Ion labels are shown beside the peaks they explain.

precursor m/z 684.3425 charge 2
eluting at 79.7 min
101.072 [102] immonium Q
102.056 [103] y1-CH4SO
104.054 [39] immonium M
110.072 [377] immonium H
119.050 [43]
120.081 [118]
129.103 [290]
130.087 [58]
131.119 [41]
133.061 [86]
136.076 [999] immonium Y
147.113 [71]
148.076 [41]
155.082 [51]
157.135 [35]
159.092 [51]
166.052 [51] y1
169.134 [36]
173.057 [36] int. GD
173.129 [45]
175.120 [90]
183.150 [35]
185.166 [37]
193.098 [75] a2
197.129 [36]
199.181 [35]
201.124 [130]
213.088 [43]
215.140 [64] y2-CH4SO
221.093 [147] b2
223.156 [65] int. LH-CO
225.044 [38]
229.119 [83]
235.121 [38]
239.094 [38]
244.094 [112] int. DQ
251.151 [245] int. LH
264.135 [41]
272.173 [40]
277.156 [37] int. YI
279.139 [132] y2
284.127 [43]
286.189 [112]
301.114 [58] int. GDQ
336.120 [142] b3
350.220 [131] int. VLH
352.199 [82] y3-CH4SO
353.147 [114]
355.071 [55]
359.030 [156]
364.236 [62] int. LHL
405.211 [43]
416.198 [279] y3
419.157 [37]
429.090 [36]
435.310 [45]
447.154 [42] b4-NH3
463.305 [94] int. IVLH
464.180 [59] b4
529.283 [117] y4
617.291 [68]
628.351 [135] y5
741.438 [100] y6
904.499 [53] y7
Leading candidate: YGDQYIVLHLM[+15.9949]
Reliability: confident
Modified residues: oxidation on M11 | Molecular formula: C63H94N14O18S | Theoretical neutral mass: 1366.6591 Da | Error: +8.3 ppm | Bond coverage: 9 of 10 | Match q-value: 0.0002 | Protein match: Bacterioferritin (bfr, Q1Q315) | Protein's organism: Kuenenia stuttgartiensis

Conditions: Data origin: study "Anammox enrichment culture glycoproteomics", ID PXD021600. Species listed for the study: Candidatus Kuenenia stuttgartensis and Candidatus Brocadia sapporoensis. Digestion was done with trypsin. Fragmentation was carried out by HCD, with Q Exactive as the instrument.